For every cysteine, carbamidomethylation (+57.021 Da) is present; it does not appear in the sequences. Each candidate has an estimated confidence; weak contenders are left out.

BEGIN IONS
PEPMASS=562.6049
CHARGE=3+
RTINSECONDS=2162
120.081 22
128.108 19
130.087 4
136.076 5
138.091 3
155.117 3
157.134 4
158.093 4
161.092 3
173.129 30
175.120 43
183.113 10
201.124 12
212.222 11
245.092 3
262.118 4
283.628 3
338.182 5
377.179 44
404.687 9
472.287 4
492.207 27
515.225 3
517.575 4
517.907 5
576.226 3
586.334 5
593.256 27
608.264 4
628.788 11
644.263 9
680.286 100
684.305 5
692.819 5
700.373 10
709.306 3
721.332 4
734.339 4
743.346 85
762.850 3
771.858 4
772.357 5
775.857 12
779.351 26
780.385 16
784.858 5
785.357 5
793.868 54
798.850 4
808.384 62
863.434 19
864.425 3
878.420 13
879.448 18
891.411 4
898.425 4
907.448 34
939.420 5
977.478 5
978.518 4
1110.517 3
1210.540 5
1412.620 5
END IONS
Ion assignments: 175.120 [y1]; 377.179 [y3]; 492.207 [y4]; 593.256 [y5]; 680.286 [y6]; 779.351 [y7]; 878.420 [y8]; 515.225 [y9++]; 628.788 [y11++]; 692.819 [y12++]; 743.346 [y13++]; 793.868 [y14++]; 201.124 [b2]; 808.384 [b7]; 907.448 [b8]; 158.093 [y1-NH3]; 576.226 [y5-NH3]; 684.305 [y12-NH3++]; 734.339 [y13-H2O++]; 784.858 [y14-H2O++]; 785.357 [y14-NH3++]; 183.113 [b2-H2O]; 173.129 [a2]; 780.385 [a7]
Call: VTTQNIEVVSTDSDR + a sodium ion in place of a proton (+21.982 Da) (site open) - 90%
From protein: Large ribosomal subunit protein uL3 (rplC, Q57CQ8) | Taxon: Brucella abortus | Measured neutral mass: 1684.793 Da

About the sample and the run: In terms of species, the sample is from Brucella abortus. Sample details: strain: 104-M; material: cells. Digestion was done with trypsin. The instrument used was Q Exactive.